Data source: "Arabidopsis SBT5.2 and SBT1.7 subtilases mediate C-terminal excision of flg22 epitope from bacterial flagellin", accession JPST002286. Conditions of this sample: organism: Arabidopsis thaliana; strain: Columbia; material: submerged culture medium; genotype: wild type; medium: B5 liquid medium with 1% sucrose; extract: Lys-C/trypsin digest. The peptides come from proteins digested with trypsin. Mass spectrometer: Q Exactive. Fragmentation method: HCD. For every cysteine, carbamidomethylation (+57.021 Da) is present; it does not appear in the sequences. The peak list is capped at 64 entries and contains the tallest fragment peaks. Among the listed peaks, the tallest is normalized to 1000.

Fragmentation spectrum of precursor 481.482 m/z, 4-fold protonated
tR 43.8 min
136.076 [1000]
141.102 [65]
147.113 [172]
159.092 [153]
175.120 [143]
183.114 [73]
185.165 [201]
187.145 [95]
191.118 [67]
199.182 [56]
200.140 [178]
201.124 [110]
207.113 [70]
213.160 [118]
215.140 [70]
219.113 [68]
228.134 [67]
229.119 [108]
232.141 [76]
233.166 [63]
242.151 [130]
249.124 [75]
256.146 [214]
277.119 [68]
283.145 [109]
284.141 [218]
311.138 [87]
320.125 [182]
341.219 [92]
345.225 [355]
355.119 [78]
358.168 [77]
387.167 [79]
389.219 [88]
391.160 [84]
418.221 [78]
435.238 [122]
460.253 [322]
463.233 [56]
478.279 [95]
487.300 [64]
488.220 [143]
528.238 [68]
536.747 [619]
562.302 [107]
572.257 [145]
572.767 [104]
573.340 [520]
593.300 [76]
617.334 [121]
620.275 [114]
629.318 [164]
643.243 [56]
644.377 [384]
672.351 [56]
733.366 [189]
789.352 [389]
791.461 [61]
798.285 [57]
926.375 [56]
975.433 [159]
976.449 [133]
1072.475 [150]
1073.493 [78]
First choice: GALVEFYAPWCGHCKK
Certainty: 0.99
Modifications: only the fixed ones
Bonds covered: 9 of 15
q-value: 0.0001
Measured neutral mass: 1921.899 Da
Stretches of unproven order: G1-L3, E5-F6, Y7-A8, G12-H13, C14-K15
Ions assigned: 136.076 -> Imm-Y, 147.113 -> y1, 159.092 -> Imm-W, 242.151 -> b3, 341.219 -> b4, 355.119 -> CGH internal, 358.168 -> y8^3, 435.238 -> y3, 488.220 -> y7^2, 528.238 -> y12^3, 536.747 -> y8^2, 617.334 -> b6, 629.318 -> y5, 789.352 -> y6, 798.285 -> PWCGHC internal, 975.433 -> y7
Likely interfering peptide: GDFAIDIGR [z=2] - 175.120 -> y1, 232.141 -> y2, 320.125 -> b3, 345.225 -> y3, 391.160 -> b4, 460.253 -> y4, 573.340 -> y5, 644.377 -> y6